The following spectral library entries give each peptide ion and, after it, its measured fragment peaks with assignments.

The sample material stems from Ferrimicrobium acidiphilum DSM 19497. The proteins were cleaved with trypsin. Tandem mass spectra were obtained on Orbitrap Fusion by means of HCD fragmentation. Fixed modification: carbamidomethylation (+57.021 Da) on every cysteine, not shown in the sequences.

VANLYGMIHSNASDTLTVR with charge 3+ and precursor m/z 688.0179
mz:171.113 int:155 "b2"
mz:173.129 int:116 "int. TV-CO"
mz:173.382 int:26
mz:175.119 int:25 "y1"
mz:186.087 int:38 "int. AN"
mz:200.140 int:89 "int. NL-CO"
mz:201.124 int:42 "int. TV"
mz:228.135 int:60 "int. NL"
mz:285.157 int:304 "b3"
mz:299.171 int:40 "int. ANL"
mz:352.133 int:46 "int. YGM"
mz:370.246 int:92 "a4"
mz:398.241 int:72 "b4"
mz:417.217 int:43
mz:439.210 int:27 "int. GMIH"
mz:516.283 int:44
mz:589.370 int:92 "y5"
mz:591.800 int:27
mz:592.297 int:40 "y11-NH3 2+"
mz:600.805 int:224
mz:602.283 int:43
mz:625.646 int:26
mz:657.344 int:63 "y12 2+"
mz:682.343 int:37 "parent-NH3 3+"
mz:704.393 int:30 "y6"
mz:722.866 int:34 "y13 2+"
mz:723.366 int:41 "y13 2+ M+1"
mz:742.369 int:57 "y14-H2O 2+"
mz:743.361 int:35
mz:751.377 int:561 "y14 2+"
mz:782.391 int:28
mz:791.431 int:97 "y7"
mz:802.374 int:27
mz:812.033 int:26
mz:812.368 int:42
mz:813.040 int:26
mz:823.909 int:63 "y15-H2O 2+"
mz:824.403 int:112 "y15-NH3 2+"
mz:829.390 int:31
mz:832.910 int:844 "y15 2+"
mz:833.412 int:999 "y15 2+ M+1"
mz:838.397 int:26
mz:850.063 int:65
mz:851.434 int:27
mz:860.445 int:70
mz:862.466 int:66
mz:889.451 int:260 "y16 2+"
mz:894.943 int:46 "b17 2+"
mz:929.450 int:34
mz:937.969 int:76 "y17-NH3 2+"
mz:946.474 int:378 "y17 2+"
mz:946.976 int:590 "y17 2+ M+1"
mz:973.478 int:75 "y18-NH3 2+"
mz:973.980 int:99 "y18-NH3 2+ M+1"
mz:976.507 int:125 "y9"
mz:981.994 int:197 "y18 2+"
mz:982.496 int:305 "b9-NH3"
mz:987.476 int:58
mz:987.979 int:89
mz:1063.541 int:274 "y10"
mz:1065.539 int:56
mz:1200.598 int:278 "b11"
mz:1314.682 int:45
mz:1501.744 int:31 "y14"
Conf.: confident, 99%

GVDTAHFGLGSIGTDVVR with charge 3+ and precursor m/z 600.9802
mz:157.097 int:74 "b2"
mz:173.128 int:23
mz:175.119 int:31 "y1"
mz:272.124 int:27 "b3"
mz:314.673 int:25 "y6-H2O 2+"
mz:371.218 int:23 "y7-H2O 2+"
mz:373.255 int:63 "y3"
mz:425.178 int:36 "int. DTAH"
mz:435.724 int:35
mz:449.725 int:23 "b9 2+"
mz:478.737 int:20
mz:488.282 int:90 "y4"
mz:494.732 int:21
mz:503.743 int:39
mz:508.255 int:23
mz:512.747 int:66 "b11-H2O 2+"
mz:521.753 int:22 "b11 2+"
mz:555.292 int:61
mz:564.289 int:29
mz:581.273 int:37 "b6"
mz:588.975 int:24
mz:589.327 int:160 "y5"
mz:591.347 int:22
mz:591.830 int:21
mz:592.329 int:44
mz:594.959 int:39
mz:618.329 int:38
mz:618.831 int:63
mz:628.340 int:86 "y6-H2O"
mz:646.352 int:999 "y6"
mz:674.440 int:37
mz:677.321 int:24
mz:679.368 int:30 "y13 2+"
mz:715.372 int:25
mz:728.330 int:27 "b7"
mz:741.425 int:24 "y7-H2O"
mz:742.358 int:28
mz:756.399 int:33 "y15-H2O 2+"
mz:759.436 int:105 "y7"
mz:765.405 int:44 "y15 2+"
mz:766.845 int:20
mz:775.859 int:22
mz:785.362 int:49 "b8"
mz:786.354 int:20
mz:789.420 int:21
mz:799.374 int:28
mz:804.907 int:30 "b17-H2O 2+"
mz:805.424 int:21
mz:813.914 int:141 "b17 2+"
mz:822.920 int:261 "y16 2+"
mz:846.464 int:57 "y8"
mz:868.396 int:43
mz:870.444 int:23 "a9"
mz:885.470 int:34 "y9-H2O"
mz:886.419 int:27
mz:898.440 int:99 "b9"
mz:903.487 int:95 "y9"
mz:908.504 int:49
mz:955.462 int:76 "b10"
mz:1024.483 int:307 "b11-H2O"
mz:1042.492 int:268 "b11"
mz:1073.601 int:47 "y11"
mz:1137.565 int:23 "b12-H2O"
mz:1220.653 int:57 "y12"
Conf.: confident, 99%

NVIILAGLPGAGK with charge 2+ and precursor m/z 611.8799
mz:130.064 int:121
mz:139.252 int:50
mz:159.092 int:74
mz:165.867 int:56
mz:169.097 int:64
mz:173.383 int:163
mz:179.889 int:48
mz:185.768 int:52
mz:186.124 int:644 "a2"
mz:199.181 int:139 "int. II-CO"
mz:214.119 int:671 "b2"
mz:227.176 int:112 "int. II"
mz:259.581 int:62
mz:327.204 int:811 "b3"
mz:411.236 int:83
mz:429.247 int:890 "y5"
mz:440.288 int:297 "b4"
mz:467.259 int:89
mz:517.308 int:99
mz:542.333 int:107 "y6"
mz:553.369 int:136 "b5"
mz:599.353 int:741 "y7"
mz:646.356 int:76
mz:670.391 int:765 "y8"
mz:758.404 int:111
mz:783.476 int:998 "y9"
mz:896.560 int:999 "y10"
mz:1009.645 int:794 "y11"
Conf.: confident, 99%

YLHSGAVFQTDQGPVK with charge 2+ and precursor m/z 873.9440
mz:147.113 int:46 "y1"
mz:173.398 int:337
mz:197.596 int:35
mz:204.298 int:29
mz:225.099 int:83 "int. HS"
mz:343.233 int:70 "y3"
mz:396.204 int:65 "b3-H2O"
mz:400.254 int:107 "y4"
mz:414.215 int:436 "b3"
mz:452.228 int:53
mz:501.249 int:95 "b4"
mz:511.293 int:57 "y5-NH3"
mz:528.317 int:203 "y5"
mz:540.260 int:50 "b5-H2O"
mz:601.306 int:54
mz:629.307 int:160 "b6"
mz:643.340 int:56 "y6"
mz:700.386 int:65
mz:726.867 int:369 "y14-H2O 2+"
mz:735.873 int:999 "y14 2+"
mz:744.390 int:116 "y7"
mz:783.403 int:48 "y15-H2O 2+"
mz:792.413 int:76 "y15 2+"
mz:792.927 int:45
mz:855.922 int:41
mz:856.430 int:122
mz:864.941 int:182 "parent-H2O 2+"
mz:865.442 int:236 "parent-NH3 2+"
mz:1003.501 int:97 "b9"
mz:1019.519 int:434 "y9"
mz:1118.586 int:200 "y10"
mz:1189.629 int:134 "y11"
mz:1190.610 int:55
mz:1219.580 int:132 "b11"
mz:1246.648 int:445 "y12"
mz:1315.663 int:39 "y13-H2O"
mz:1333.678 int:714 "y13"
mz:1347.652 int:63 "b12"
mz:1470.746 int:118 "y14"
Conf.: confident, 99%

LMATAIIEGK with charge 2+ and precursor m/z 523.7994
mz:104.053 int:29 "Imm-M"
mz:124.112 int:18
mz:129.102 int:18 "y1-H2O"
mz:145.097 int:14 "int. AT-CO"
mz:147.113 int:12 "y1"
mz:169.134 int:658
mz:173.092 int:31 "int. AT"
mz:173.396 int:91
mz:175.090 int:23 "int. MA-CO"
mz:185.128 int:11 "int. AI"
mz:185.165 int:10
mz:186.124 int:13 "y2-H2O"
mz:197.129 int:15
mz:203.085 int:21 "int. MA"
mz:204.134 int:112 "y2"
mz:217.137 int:755 "a2"
mz:219.133 int:18
mz:226.119 int:53 "int. ATA-H2O"
mz:228.105 int:30
mz:243.133 int:12 "int. IE"
mz:244.130 int:29 "int. ATA"
mz:245.132 int:288 "b2"
mz:247.129 int:10
mz:268.164 int:16 "int. TAI-H2O"
mz:286.177 int:37 "int. TAI"
mz:298.215 int:16 "int. AII"
mz:315.167 int:71 "y3-H2O"
mz:329.219 int:44
mz:333.178 int:151 "y3"
mz:339.204 int:14
mz:357.161 int:18
mz:357.214 int:116 "y7-H2O 2+"
mz:375.171 int:18 "int. MATA"
mz:392.733 int:31 "y8-H2O 2+"
mz:399.208 int:14 "b4-H2O"
mz:399.261 int:11 "int. TAII"
mz:415.219 int:10
mz:417.218 int:18 "b4"
mz:442.305 int:16
mz:446.262 int:186 "y4"
mz:452.287 int:16
mz:458.254 int:31 "y9-H2O 2+"
mz:460.261 int:11 "a5"
mz:470.300 int:41
mz:472.247 int:11
mz:486.257 int:36
mz:488.256 int:27 "b5"
mz:528.301 int:12
mz:559.346 int:115 "y5"
mz:581.331 int:22
mz:599.340 int:34
mz:601.337 int:17 "b6"
mz:630.383 int:184 "y6"
mz:713.419 int:12 "y7-H2O"
mz:731.431 int:289 "y7"
mz:741.420 int:10
mz:784.457 int:82 "y8-H2O"
mz:802.286 int:11
mz:802.468 int:999 "y8"
mz:915.499 int:22 "y9-H2O"
mz:933.508 int:207 "y9"
Conf.: confident, 99%

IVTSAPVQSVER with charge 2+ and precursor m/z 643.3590
mz:147.113 int:12
mz:167.093 int:10
mz:171.076 int:25 "int. TS-H2O"
mz:173.406 int:16
mz:175.119 int:13 "y1"
mz:185.165 int:254 "a2"
mz:189.087 int:11 "int. TS"
mz:195.088 int:33
mz:201.124 int:21 "int. VT"
mz:213.160 int:196 "b2"
mz:222.087 int:23
mz:239.114 int:182
mz:239.175 int:11
mz:242.114 int:65 "int. TSA-H2O"
mz:260.124 int:19 "int. TSA"
mz:304.162 int:10 "y2"
mz:314.208 int:56 "b3"
mz:341.182 int:33
mz:352.199 int:103
mz:353.211 int:29
mz:355.198 int:31 "int. SAPV"
mz:359.193 int:25 "int. VTSA"
mz:365.218 int:16
mz:373.209 int:27
mz:383.230 int:41 "b4-H2O"
mz:401.241 int:15 "b4"
mz:407.725 int:131 "y7 2+"
mz:421.219 int:18
mz:426.272 int:24
mz:436.256 int:27
mz:439.229 int:22
mz:443.244 int:74 "y8 2+"
mz:444.282 int:232 "a5"
mz:454.267 int:99 "b5-H2O"
mz:472.278 int:55 "b5"
mz:490.265 int:34 "y4"
mz:528.280 int:18 "y10-H2O 2+"
mz:534.303 int:31
mz:537.285 int:43 "y10 2+"
mz:552.318 int:15
mz:577.812 int:27 "y11-H2O 2+"
mz:592.321 int:32
mz:592.822 int:43
mz:603.310 int:12
mz:616.821 int:13
mz:618.322 int:39 "y5"
mz:625.345 int:23
mz:633.835 int:14
mz:634.352 int:108 "parent-H2O 2+"
mz:646.345 int:11
mz:717.392 int:22 "y6"
mz:733.375 int:47
mz:797.420 int:14 "y7-NH3"
mz:814.443 int:999 "y7"
mz:823.395 int:13
mz:841.405 int:100
mz:846.458 int:31
mz:885.479 int:158 "y8"
mz:933.489 int:138
mz:972.511 int:239 "y9"
mz:1046.572 int:169
mz:1055.542 int:17 "y10-H2O"
mz:1073.559 int:739 "y10"
mz:1172.628 int:33 "y11"
Conf.: confident, 99%